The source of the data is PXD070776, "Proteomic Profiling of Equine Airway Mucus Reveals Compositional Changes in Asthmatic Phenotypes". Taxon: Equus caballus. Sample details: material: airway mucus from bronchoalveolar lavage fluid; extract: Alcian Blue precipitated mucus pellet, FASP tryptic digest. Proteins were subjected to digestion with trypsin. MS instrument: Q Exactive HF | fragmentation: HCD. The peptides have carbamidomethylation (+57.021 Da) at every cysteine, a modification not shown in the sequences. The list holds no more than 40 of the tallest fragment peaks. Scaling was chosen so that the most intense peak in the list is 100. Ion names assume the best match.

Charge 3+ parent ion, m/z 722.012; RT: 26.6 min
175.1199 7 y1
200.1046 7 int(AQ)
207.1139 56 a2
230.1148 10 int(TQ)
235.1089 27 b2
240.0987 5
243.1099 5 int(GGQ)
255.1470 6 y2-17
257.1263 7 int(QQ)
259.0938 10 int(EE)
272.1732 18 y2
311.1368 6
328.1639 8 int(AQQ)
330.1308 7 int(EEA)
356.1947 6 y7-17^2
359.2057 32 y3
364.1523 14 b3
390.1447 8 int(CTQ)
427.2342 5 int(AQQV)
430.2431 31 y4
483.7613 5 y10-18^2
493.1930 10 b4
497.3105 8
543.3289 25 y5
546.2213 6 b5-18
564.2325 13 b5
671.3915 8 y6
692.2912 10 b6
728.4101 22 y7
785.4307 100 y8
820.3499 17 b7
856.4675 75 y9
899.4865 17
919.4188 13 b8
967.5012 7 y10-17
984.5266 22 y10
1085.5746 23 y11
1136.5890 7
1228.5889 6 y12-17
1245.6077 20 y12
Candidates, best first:
- SFEEAQQVCTQAGGQLASPR | 99%
Modifications: only the fixed ones
Intensity explained: 94%
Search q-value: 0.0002
Measured neutral mass: 2163.014 Da
Order not shown by the fragments: S1-F2